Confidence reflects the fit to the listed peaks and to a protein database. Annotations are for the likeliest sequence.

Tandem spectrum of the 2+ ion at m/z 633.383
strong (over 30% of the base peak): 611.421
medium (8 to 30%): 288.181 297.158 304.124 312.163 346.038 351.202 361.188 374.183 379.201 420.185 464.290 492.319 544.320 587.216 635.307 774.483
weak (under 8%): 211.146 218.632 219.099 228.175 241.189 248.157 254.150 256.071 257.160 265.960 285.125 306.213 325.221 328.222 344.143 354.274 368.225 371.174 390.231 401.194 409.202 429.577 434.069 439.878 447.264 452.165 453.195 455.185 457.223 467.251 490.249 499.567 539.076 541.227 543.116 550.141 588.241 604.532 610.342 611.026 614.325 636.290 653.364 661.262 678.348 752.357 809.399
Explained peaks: 611.421 (y5), 306.213 (y5^2), 774.483 (y6), 379.201 (b4), 361.188 (b4-H2O), 254.150 (a3), 351.202 (a4)
Proposed peptides:
#1 [-17.0265]-QLGPLYPILLR (85%)
#2 something else (15%)
Modified residues: cyclisation to pyroglutamate on the N-terminus
Calculated monoisotopic mass: 1264.7543 Da
Matched intensity: 31%
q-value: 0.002
Taxon: Saccharomyces cerevisiae
Precursor neutral mass: 1264.751 Da

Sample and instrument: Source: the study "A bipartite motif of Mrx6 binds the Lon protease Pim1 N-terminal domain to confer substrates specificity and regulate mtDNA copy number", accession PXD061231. Derived from Saccharomyces cerevisiae. Conditions of this sample: material: mitochondria. Proteins were cut into peptides with trypsin. The instrument in this experiment was impact II. Processing: isotope clusters collapsed and converted to charge 1; other peaks left as measured.